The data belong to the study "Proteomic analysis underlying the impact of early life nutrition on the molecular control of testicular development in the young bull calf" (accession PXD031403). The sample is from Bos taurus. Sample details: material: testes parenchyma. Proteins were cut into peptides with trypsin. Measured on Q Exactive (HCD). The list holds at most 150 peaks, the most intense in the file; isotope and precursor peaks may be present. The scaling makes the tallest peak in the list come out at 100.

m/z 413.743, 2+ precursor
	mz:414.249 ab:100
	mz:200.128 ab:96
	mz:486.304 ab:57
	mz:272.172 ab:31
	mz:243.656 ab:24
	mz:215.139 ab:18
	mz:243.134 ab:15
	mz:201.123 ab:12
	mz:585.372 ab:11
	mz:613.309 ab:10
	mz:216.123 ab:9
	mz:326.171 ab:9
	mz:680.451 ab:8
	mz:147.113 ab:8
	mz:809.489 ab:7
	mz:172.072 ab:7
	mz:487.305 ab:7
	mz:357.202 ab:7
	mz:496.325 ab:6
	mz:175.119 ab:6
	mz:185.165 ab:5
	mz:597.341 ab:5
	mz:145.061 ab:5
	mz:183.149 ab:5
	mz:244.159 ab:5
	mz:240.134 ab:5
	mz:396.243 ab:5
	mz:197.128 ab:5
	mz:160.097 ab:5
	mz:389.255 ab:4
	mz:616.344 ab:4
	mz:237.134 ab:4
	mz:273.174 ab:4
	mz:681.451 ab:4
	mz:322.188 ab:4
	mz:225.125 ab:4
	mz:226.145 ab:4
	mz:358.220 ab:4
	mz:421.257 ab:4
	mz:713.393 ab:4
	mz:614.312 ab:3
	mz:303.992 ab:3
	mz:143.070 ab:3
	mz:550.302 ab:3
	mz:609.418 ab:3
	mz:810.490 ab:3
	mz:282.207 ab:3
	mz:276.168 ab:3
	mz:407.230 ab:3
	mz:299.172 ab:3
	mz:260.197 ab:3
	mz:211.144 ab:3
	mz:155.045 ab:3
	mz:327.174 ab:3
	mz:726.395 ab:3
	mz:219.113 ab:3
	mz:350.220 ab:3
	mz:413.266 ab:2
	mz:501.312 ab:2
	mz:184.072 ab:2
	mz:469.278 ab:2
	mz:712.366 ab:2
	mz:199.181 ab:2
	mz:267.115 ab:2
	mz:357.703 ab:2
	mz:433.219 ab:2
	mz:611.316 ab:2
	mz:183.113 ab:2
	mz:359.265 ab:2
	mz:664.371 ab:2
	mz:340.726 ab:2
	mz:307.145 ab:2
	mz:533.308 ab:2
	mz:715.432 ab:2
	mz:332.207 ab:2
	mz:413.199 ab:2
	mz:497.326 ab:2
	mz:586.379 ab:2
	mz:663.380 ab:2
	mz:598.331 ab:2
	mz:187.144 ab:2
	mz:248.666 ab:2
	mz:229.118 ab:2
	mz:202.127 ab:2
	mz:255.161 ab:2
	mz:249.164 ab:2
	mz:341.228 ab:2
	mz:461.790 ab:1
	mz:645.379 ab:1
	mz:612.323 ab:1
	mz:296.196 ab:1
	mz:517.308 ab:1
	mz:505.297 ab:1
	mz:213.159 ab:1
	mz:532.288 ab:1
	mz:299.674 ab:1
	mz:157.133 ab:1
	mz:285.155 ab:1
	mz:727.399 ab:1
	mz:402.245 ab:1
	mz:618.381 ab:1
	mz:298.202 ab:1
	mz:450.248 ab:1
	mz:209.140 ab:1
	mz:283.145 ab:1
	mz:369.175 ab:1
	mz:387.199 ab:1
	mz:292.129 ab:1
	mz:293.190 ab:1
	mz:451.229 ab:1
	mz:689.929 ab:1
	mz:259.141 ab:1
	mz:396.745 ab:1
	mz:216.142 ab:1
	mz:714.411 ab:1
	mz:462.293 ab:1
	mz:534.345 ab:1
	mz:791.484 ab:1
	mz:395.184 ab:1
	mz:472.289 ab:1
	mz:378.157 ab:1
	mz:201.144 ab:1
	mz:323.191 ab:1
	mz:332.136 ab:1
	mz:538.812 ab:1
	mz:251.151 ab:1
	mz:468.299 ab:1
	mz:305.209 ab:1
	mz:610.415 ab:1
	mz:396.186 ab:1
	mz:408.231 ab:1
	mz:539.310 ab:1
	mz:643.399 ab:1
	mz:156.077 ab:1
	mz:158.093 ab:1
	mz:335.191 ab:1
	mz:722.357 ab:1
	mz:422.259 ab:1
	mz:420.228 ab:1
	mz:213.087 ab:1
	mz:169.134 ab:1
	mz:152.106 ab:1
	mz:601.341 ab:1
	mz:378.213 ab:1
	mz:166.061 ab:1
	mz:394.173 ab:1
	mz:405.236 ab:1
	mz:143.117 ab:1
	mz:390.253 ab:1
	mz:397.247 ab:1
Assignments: 326.171 -> b3, 357.202 -> y6++, 175.119 -> y1, 183.149 -> a2, 616.344 -> y5, 713.393 -> y6, 407.230 -> b4-H2O, 211.144 -> b2, 327.174 -> b3 isotope, 501.312 -> y4, 357.703 -> y6++ isotope, 598.331 -> y5-H2O, 402.245 -> y3, 408.231 -> b4-H2O isotope, 158.093 -> y1-NH3
Assignment: LPDVLNR (prob. 90%)
Theoretical neutral mass: 825.4709 Da; Explained intensity: 7%; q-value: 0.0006; Source protein: Bifunctional UDP-N-acetylglucosamine 2-epimerase/N-acetylmannosamine kinase (GNE, A0AAA9TV55)